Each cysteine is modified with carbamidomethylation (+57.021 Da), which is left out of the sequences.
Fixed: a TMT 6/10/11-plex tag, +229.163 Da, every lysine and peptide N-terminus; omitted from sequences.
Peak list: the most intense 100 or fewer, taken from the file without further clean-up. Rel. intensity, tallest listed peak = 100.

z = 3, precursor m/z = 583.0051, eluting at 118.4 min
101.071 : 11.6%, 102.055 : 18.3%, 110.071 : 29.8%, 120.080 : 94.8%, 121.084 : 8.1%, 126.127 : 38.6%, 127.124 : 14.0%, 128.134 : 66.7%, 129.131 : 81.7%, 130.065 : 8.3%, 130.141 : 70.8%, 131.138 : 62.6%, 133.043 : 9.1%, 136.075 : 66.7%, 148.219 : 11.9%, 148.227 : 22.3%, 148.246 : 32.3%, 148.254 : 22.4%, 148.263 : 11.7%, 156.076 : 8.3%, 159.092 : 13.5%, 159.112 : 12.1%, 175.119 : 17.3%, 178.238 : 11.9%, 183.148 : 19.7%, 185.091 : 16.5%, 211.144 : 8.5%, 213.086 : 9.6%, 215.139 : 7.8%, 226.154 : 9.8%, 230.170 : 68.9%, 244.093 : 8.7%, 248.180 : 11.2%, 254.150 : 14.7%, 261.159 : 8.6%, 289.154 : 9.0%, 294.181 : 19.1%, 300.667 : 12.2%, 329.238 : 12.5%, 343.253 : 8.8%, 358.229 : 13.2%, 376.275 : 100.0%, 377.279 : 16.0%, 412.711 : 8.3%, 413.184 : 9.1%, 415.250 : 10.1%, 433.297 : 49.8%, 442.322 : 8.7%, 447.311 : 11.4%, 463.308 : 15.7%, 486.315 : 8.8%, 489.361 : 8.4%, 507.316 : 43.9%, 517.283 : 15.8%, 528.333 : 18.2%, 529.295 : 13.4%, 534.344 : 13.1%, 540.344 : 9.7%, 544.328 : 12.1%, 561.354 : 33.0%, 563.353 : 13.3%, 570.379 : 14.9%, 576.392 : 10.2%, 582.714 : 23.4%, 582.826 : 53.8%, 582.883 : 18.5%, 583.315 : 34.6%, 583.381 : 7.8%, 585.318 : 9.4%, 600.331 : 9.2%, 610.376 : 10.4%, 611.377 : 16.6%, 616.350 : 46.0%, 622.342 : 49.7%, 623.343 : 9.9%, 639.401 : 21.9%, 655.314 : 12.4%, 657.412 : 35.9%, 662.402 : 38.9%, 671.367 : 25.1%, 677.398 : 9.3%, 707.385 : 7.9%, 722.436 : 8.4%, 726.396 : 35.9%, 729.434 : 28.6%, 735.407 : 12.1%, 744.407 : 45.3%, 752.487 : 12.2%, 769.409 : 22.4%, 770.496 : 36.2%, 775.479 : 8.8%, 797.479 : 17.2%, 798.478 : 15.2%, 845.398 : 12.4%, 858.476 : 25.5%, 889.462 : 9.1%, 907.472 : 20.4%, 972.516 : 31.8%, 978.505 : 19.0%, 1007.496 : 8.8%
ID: ASEVLENLTQGK (very strong, 99%)
Elemental formula: C70[13C]8H133N17[15N]2O25 | Monoisotopic mass: 1745.9929 Da | Precursor mass error: +0.3 ppm | Bonds covered: 9 of 11 | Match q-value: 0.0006 | Measured neutral mass: 1745.993 Da | Order taken from the database: A1-E3
Ion assignments:
y1 376.275
y2 433.297
y3 561.354
y4 662.402
y5 775.479
b3 517.283
b4 616.350
b5 729.434
b6 858.476
b7 972.516
y3-NH3 544.328
Imm-Q 101.071
Imm-E 102.055
intact tag 230.170
reporter 126.127
reporter 127.124
reporter 128.134
reporter 129.131
reporter 130.141
reporter 131.138
y1 iso1 377.279

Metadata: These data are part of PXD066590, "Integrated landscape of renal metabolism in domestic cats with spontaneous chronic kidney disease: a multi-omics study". The origin of the sample is Felis catus. The sample: material: kidney cortex. Digestion enzyme: trypsin. Instrument for these spectra: Orbitrap Fusion Lumos.